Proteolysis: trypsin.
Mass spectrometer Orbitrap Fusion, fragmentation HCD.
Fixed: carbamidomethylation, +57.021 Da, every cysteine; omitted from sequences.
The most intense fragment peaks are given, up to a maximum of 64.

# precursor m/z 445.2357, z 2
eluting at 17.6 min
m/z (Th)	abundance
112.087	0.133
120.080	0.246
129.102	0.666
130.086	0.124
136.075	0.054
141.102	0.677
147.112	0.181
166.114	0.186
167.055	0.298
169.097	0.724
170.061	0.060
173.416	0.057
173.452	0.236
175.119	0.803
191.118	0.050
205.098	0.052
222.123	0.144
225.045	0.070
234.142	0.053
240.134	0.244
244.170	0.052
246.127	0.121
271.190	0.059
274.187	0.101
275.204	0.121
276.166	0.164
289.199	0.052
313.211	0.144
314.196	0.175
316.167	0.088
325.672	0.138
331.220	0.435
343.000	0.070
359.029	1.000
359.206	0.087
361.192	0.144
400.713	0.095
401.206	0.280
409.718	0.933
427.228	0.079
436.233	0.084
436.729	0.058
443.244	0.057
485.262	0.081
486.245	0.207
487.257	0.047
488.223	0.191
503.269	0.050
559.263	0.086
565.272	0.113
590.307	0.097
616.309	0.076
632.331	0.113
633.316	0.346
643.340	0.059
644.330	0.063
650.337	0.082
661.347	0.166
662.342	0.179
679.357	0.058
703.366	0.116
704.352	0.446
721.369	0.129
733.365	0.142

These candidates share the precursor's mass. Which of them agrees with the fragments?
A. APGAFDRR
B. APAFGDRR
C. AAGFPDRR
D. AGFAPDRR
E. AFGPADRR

B, that is, APAFGDRR.

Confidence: confident, 99%
Assigned peaks: y7++ 409.718, y1 175.119, b2 169.097, a2 141.102, y6-NH3 704.352, y2 331.220, y5-NH3 633.316, y7-NH3++ 401.206, immonium F 120.080, b3 240.134, y4-NH3 486.245, y2-NH3 314.196, y6++ 361.192, y2-H2O 313.211, b3-H2O 222.123, y5++ 325.672, immonium R-NH3 112.087, y6 721.369, y6-H2O 703.366, y5-H2O 632.331, y7-H2O++ 400.713, int(PAF) 316.167, parent-H2O++ 436.233, y5 650.337, y4-H2O 485.262, int(FG) 205.098, y4 503.269